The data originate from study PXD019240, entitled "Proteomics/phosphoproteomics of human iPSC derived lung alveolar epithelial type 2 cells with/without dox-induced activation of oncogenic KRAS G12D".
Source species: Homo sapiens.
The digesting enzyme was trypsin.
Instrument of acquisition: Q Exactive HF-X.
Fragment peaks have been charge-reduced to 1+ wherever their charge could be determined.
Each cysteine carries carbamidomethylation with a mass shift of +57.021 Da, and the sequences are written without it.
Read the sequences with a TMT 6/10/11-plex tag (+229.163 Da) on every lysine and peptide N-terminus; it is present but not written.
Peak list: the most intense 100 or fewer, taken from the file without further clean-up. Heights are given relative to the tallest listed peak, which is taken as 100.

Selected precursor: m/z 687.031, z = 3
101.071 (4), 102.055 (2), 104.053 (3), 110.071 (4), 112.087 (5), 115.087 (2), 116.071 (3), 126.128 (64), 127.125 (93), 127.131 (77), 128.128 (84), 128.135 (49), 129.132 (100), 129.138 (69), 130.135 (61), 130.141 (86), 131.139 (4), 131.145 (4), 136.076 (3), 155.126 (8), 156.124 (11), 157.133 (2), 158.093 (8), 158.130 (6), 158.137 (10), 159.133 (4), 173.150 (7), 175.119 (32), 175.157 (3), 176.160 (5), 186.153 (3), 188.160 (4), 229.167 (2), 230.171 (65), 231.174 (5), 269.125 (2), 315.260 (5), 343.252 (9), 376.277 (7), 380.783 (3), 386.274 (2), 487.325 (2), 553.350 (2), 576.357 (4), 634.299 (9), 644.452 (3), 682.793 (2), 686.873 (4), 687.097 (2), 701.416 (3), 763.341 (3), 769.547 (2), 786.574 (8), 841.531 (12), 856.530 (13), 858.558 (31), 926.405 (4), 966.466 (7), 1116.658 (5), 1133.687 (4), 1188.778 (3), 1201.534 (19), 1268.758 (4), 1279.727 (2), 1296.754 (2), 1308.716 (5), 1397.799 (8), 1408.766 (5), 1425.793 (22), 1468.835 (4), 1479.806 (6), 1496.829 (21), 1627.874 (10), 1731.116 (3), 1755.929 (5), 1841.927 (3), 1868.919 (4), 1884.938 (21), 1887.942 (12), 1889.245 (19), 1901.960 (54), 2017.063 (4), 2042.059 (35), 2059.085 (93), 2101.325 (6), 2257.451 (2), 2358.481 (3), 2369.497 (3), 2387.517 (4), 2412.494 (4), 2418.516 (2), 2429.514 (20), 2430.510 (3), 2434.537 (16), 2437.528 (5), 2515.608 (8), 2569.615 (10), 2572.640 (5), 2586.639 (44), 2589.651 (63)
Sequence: RKDFQYEAMQER
Probability correct: 0.99
Modified residues: only the fixed ones | Share of listed intensity explained: 68% | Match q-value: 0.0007 | Taxon: Homo sapiens | Order not shown by the fragments: K2-D3, F4-Q5
Matched peaks:
| m/z | ion |
|---|---|
| 101.071 | immonium Q |
| 102.055 | immonium E |
| 104.053 | immonium M |
| 112.087 | immonium R-NH3 |
| 126.128 | reporter ion |
| 127.125 | reporter ion |
| 127.131 | reporter ion |
| 128.128 | reporter ion |
| 128.135 | reporter ion |
| 129.132 | reporter ion |
| 129.138 | reporter ion |
| 130.135 | reporter ion |
| 130.141 | reporter ion |
| 131.139 | reporter ion |
| 131.145 | reporter ion |
| 136.076 | immonium Y |
| 158.093 | y1-NH3 |
| 175.119 | y1 |
| 230.171 | tag ion |
| 231.174 | tag ion isotope |
| 386.274 | b1 |
| 634.299 | y5 |
| 763.341 | y6 |
| 841.531 | b3-NH3 |
| 858.558 | b3 |
| 926.405 | y7 |
| 1116.658 | b5-NH3 |
| 1133.687 | b5 |
| 1201.534 | y9 |
| 1268.758 | a6 |
| 1279.727 | b6-NH3 |
| 1296.754 | b6 |
| 1397.799 | a7 |
| 1408.766 | b7-NH3 |
| 1425.793 | b7 |
| 1468.835 | a8 |
| 1479.806 | b8-NH3 |
| 1496.829 | b8 |
| 1627.874 | b9 |
| 1755.929 | b10 |
| 2059.085 | precursor |